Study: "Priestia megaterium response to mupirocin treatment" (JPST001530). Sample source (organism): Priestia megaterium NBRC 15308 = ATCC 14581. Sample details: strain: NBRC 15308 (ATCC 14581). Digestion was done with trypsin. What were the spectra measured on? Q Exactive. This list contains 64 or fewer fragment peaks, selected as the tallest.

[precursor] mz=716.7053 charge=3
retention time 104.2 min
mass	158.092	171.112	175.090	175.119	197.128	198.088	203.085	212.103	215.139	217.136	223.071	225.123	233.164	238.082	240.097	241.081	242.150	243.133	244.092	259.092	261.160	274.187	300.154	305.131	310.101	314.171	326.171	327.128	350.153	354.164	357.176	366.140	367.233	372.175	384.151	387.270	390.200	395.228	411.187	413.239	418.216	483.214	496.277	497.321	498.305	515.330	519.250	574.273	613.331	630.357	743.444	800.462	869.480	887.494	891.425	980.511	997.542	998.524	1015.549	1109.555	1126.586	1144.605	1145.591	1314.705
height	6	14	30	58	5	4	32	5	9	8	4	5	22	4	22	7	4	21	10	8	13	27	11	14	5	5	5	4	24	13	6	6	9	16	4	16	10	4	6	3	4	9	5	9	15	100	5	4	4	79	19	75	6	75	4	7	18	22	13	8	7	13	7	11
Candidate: AMFLEELGIEQSGLDQLVR, 99%
Precursor error: +0.4 ppm
Intensity explained: 84%
Bonds covered: 14 of 18
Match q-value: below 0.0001
Source protein: Ribosome-binding ATPase YchF (ychF, A0A0B6ALM3)
Protein positions: 256-274
Observed mass: 2147.094 Da
Residues the ladder does not order: A1-M2, L4-L7
Peak identities: y1-NH3 158.092 | LG internal 171.112 | a2 175.090 | y1 175.119 | b2 203.085 | LE-CO internal 215.139 | LE-H2O internal 225.123 | FL-CO internal 233.164 | EE-H2O internal 241.081 | QL internal 242.150 | LE internal 243.133 | DQ internal 244.092 | EE internal 259.092 | FL internal 261.160 | y2 274.187 | ELG internal 300.154 | b3 350.153 | LEE-H2O internal 354.164 | LDQ internal 357.176 | LEE internal 372.175 | y3 387.270 | FLE internal 390.200 | ELGI internal 413.239 | y4-H2O 497.321 | y4-NH3 498.305 | y4 515.330 | b5-H2O 574.273 | y5-NH3 613.331 | y5 630.357 | y6 743.444 | y7 800.462 | y8-H2O 869.480 | y8 887.494 | b8 891.425 | y9-H2O 997.542 | y9-NH3 998.524 | y9 1015.549 | y10-H2O 1126.586 | y10 1144.605 | y12 1314.705